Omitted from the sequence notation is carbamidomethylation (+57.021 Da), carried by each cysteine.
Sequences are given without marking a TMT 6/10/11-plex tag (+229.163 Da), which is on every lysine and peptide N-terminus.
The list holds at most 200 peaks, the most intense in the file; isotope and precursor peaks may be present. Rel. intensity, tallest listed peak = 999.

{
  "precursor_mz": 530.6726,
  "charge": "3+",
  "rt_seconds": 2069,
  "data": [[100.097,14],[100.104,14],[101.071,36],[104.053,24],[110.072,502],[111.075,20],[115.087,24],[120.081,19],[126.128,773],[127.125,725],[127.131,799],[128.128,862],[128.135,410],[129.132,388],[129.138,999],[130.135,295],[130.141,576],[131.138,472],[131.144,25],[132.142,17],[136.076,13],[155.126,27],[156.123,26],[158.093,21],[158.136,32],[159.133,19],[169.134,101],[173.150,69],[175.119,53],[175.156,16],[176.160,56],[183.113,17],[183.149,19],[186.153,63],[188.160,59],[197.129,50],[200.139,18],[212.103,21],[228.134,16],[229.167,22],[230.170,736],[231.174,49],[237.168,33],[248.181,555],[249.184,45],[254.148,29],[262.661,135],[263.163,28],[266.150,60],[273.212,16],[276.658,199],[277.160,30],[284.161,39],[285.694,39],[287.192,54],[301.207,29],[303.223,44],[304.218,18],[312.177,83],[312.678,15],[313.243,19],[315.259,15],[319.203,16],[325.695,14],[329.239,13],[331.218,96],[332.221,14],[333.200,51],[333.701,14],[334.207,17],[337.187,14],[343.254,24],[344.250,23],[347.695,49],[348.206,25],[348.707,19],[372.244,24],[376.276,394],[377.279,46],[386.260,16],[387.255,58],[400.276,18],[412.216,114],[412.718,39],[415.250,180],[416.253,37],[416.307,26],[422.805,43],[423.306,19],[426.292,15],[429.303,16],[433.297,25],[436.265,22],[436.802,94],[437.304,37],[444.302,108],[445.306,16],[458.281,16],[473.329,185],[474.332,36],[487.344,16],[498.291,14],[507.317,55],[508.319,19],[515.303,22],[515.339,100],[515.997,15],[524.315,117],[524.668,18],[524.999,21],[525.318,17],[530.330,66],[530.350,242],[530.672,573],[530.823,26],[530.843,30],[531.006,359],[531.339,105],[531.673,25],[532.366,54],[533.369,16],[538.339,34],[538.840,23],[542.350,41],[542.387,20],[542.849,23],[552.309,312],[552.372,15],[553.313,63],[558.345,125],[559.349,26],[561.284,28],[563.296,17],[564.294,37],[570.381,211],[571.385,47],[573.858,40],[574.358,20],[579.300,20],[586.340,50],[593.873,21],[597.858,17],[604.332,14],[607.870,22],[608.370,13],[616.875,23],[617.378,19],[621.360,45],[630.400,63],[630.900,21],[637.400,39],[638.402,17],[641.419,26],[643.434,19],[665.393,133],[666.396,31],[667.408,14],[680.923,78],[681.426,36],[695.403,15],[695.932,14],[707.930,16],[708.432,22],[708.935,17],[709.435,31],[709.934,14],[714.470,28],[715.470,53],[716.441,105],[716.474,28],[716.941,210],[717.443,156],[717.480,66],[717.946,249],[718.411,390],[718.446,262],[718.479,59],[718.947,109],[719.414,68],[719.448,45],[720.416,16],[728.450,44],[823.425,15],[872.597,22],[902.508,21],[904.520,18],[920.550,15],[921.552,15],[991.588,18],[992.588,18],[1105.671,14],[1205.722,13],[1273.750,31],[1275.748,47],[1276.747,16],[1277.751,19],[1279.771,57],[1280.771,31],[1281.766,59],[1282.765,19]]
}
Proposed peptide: TLAKPNMK
Probability correct: 99%
Other possibilities: none found
Molecular formula: C63[13C]12H131N14[15N]3O17S; Calculated mass: 1588.9943 Da; Cleavages seen: 7 of 7; Protein match: Trifunctional enzyme subunit beta, mitochondrial (Hadhb, Q99JY0); Organism: Mus musculus; Residues whose order the peaks leave open: none
Matched peaks: reporter ion at 129.14, reporter ion at 128.13, reporter ion at 127.13, reporter ion at 126.13, cleaved tag at 230.17, reporter ion at 127.13, reporter ion at 130.14, precursor+++ at 530.67, reporter ion at 131.14, reporter ion at 128.14, y1 at 376.28, y4 at 718.41, reporter ion at 129.13, precursor+++ isotope at 531.01, reporter ion at 130.14, b2 at 444.30, precursor+++ 2nd isotope at 531.34, b3 at 515.34, b1 at 331.22, b4++ at 436.80, y7++ at 630.40, y2 at 507.32, cleaved tag isotope at 231.17, y1 isotope at 377.28, y3 at 621.36, a1 at 303.22, b6++ at 542.35, y6++ at 573.86, b4++ isotope at 437.30, y5++ at 538.34, a2 at 416.31, reporter ion at 131.14, precursor+++ 3rd isotope at 531.67, immonium M at 104.05, y5++ isotope at 538.84, b6++ isotope at 542.85, b4 at 872.60, b7++ at 607.87, y7++ isotope at 630.90, precursor-NH3+++ at 525.00, y6++ isotope at 574.36, y2 isotope at 508.32, precursor-H2O+++ at 524.67, reporter ion isotope at 132.14, b2 isotope at 445.31, a3 at 487.34, b2-H2O at 426.29, y3-NH3 at 604.33, b1 isotope at 332.22, b7++ isotope at 608.37
Likely interfering peptide: GQHLPVSAPPK, 3+, precursor 530.32. Ions: b2 at 415.25, y2 at 473.33, b3 at 552.31, y3 at 570.38, y4 at 641.42, b4 at 665.39, y5 at 728.45

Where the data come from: The sample derives from Mus musculus. Sample details: strain: C57BL/6J; material: heart left ventricle. Proteins were subjected to digestion with trypsin. Fragment spectra were generated by HCD and measured on Q Exactive.